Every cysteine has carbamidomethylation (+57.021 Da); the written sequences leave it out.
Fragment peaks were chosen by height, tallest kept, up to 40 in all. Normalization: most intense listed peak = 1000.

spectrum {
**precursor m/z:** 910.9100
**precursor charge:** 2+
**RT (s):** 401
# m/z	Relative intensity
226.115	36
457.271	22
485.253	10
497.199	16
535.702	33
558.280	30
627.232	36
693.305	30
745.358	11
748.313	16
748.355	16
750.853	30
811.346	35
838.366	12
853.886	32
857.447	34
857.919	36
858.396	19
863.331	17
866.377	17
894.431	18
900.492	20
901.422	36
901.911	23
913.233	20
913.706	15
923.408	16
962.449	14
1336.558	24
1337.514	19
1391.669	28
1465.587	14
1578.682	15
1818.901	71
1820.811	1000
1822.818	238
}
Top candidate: NKLEGDSDVDSELEDR
Conf.: 90%
Also possible: nothing close
Mods: none
Chemical formula: C72H117N21O34
Monoisotopic mass: 1819.8072 Da
Precursor error: -1.0 ppm
Precursor neutral mass: 1819.805 Da
Residues whose order the peaks leave open: G5-D8, V9-D10, S11-R16
Assigned peaks: 748.355 y6; 962.449 y8 +VD; 1336.558 y12; 1465.587 y13 +E; 1578.682 y14 +L; 853.886 y15(2+) +K; 226.115 b2-NH3; 693.305 b13-NH3(2+); 901.911 prec-H2O(2+)

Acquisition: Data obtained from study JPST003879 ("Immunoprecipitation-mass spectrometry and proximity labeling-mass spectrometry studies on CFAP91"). The sample was sourced from Mus musculus. Recorded for this sample: method: nanoLC-MS/MS, timsTOF Pro. The digestion used trypsin.